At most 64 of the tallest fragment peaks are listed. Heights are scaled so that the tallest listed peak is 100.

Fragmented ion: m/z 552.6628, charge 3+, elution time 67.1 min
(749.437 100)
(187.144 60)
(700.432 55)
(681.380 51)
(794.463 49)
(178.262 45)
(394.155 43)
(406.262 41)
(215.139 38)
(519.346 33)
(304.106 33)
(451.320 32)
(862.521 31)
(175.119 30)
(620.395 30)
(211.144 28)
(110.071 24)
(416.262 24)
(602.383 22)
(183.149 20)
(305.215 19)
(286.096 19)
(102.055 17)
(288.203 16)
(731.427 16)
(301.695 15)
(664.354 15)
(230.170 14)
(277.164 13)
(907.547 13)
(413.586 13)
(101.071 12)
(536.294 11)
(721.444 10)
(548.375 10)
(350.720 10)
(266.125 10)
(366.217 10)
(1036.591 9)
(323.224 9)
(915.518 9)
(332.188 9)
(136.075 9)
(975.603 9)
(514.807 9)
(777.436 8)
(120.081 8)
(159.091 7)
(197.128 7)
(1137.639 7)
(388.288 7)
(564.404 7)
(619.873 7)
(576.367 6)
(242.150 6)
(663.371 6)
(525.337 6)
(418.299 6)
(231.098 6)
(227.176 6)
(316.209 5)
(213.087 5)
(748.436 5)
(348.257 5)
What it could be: {"[TMTpro]-TLTEILQHQIR": "99%"}
Modifications: a TMTpro tag on the N-terminus
Calculated monoisotopic mass: 1654.9691 Da
Error: -1.5 ppm
Explained intensity: 62%
Backbone bonds with an ion: 10 of 10
Precursor neutral mass: 1654.967 Da
Order not shown by the fragments: none
Fragment ions:
immonium Q: 101.071
immonium E: 102.055
immonium H: 110.071
y1: 175.119
internal-LT-CO: 187.144
internal-LT-H2O: 197.128
internal-TE-H2O: 213.087
internal-LT: 215.139
internal-IL: 227.176
internal-TE: 231.098
internal-LQ: 242.150
internal-QH: 266.125
y4^2: 277.164
y2: 288.203
cleaved tag: 305.215
b1: 406.262
y3: 416.262
b2: 519.346
y4-NH3: 536.294
b3-H2O: 602.383
b3: 620.395
y5-NH3: 664.354
y5: 681.380
a4: 721.444
b4-H2O: 731.427
b4: 749.437
y6-NH3: 777.436
y6: 794.463
b5: 862.521
y7: 907.547
b6: 975.603
y8: 1036.591
y9: 1137.639

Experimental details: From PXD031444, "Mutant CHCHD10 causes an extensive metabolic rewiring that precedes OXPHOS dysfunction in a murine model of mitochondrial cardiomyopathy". The specimen is from Mus musculus. Digested with trypsin. Recorded with HCD fragmentation (instrument: Orbitrap Fusion Lumos).